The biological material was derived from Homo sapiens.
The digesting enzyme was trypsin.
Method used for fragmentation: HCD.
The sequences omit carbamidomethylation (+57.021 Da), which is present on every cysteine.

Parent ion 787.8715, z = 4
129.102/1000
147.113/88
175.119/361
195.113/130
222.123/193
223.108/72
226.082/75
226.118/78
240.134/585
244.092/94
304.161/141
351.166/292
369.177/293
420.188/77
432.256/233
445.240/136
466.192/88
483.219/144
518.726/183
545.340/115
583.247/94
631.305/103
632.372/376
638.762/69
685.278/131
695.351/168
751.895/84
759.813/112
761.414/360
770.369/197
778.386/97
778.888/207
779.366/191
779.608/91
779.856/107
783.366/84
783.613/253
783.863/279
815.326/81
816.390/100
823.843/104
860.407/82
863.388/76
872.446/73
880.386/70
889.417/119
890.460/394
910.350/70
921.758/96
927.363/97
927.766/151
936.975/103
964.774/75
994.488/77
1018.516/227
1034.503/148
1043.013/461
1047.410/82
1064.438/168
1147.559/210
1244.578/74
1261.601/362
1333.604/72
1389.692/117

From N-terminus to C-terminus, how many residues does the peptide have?
A total of 26 residues.

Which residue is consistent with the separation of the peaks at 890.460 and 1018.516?
The peaks are 128.056 apart, matching glutamine (Q) with residue mass 128.059.

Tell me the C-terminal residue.
Arginine, written R.

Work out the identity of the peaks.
{"175.12": "y1", "304.16": "y2", "432.26": "y3", "545.34": "y4", "632.37": "y5", "761.41": "y6", "890.46": "y7", "1018.52": "y8", "1147.56": "y9", "1261.60": "y10", "631.31": "y10²⁺", "1389.69": "y11", "695.35": "y11²⁺", "751.90": "y12²⁺", "936.98": "y15²⁺", "994.49": "y16²⁺", "1043.01": "y17²⁺", "860.41": "y21³⁺", "889.42": "y22³⁺", "240.13": "b2", "369.18": "b3", "483.22": "b4", "685.28": "b6", "1064.44": "b9", "638.76": "b11²⁺", "759.81": "b13²⁺", "823.84": "b14²⁺", "880.39": "b15²⁺", "872.45": "y7-H2O", "1244.58": "y10-NH3", "1034.50": "y17-NH3²⁺", "222.12": "b2-H2O", "223.11": "b2-NH3", "351.17": "b3-H2O", "466.19": "b4-NH3", "910.35": "b8-NH3", "1047.41": "b9-NH3", "815.33": "b14-NH3²⁺", "783.37": "precursor-H2O⁴⁺", "783.61": "precursor-NH3⁴⁺", "226.08": "internal EN-H2O", "244.09": "internal EN", "583.25": "internal PDNQQ", "783.86": "precursor-NH3⁴⁺ isotope"}

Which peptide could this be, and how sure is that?
(pyro)-QKENSDQNHPDNQQLKNEQEESIKER, probability 0.99

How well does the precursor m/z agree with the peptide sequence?
Compared with the calculated m/z (787.8686), the error amounts to +3.7 ppm.

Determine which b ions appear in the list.
b2, b3, b4, b6, b9, b11, b13, b14 and b15.

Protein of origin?
Kinesin-like protein KIF15 (KIF15, Q9NS87), residues 1228 to 1253.